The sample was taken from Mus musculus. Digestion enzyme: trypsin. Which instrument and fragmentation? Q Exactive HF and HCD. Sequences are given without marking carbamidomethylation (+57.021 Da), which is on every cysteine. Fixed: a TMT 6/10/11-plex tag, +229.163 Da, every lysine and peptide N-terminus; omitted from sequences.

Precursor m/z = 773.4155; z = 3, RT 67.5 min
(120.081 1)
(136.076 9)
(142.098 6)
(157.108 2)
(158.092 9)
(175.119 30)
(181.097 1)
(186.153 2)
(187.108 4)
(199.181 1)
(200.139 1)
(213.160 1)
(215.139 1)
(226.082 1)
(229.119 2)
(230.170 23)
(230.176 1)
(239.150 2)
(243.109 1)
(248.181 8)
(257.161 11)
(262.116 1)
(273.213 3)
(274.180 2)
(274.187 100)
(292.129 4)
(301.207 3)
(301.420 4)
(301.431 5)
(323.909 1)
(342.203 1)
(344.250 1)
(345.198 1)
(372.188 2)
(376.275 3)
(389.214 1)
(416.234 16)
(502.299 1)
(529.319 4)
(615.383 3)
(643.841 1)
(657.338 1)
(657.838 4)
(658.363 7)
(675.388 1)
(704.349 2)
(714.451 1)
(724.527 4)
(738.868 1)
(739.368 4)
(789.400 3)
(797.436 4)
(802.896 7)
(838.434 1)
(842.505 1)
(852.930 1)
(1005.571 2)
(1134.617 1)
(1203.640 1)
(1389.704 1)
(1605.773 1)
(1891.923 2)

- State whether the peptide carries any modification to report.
  Negative.

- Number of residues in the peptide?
  Peptide length = 17 residues.

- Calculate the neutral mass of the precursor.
  A neutral mass of 2317.225 Da follows from (m/z − 1.00728) × 3.

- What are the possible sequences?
  ADLERQNQEYQVLLDVR
Estimated probability: 0.99
Other possibilities: none

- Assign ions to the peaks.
  136.076 -> imm(Y), 157.108 -> y1-H2O, 158.092 -> y1-NH3, 175.119 -> y1, 213.160 -> int. VL, 229.119 -> int. DL, 230.170 -> tag ion, 243.109 -> int. QN, 257.161 -> y2-NH3, 273.213 -> a1, 274.187 -> y2, 292.129 -> int. YQ, 301.207 -> b1, 342.203 -> int. LLD, 372.188 -> y3-NH3, 389.214 -> y3, 416.234 -> b2, 502.299 -> y4, 529.319 -> b3, 615.383 -> y5, 657.338 -> b9++, 658.363 -> b4, 714.451 -> y6, 738.868 -> b10++, 797.436 -> b5-NH3, 802.896 -> b11++, 842.505 -> y7, 1005.571 -> y8, 1134.617 -> y9

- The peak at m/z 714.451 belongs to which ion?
  The ion observed at m/z 714.451 is y6. It represents the last 6 residues (VLLDVR), charge 1+.

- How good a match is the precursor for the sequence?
  Taking 773.4149 as the calculated m/z, the error equals +0.8 ppm.

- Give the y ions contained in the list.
  y1, y2, y3, y4, y5, y6, y7, y8 and y9.

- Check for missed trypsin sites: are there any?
  The missed-cleavage count is 1, with no cut after R5.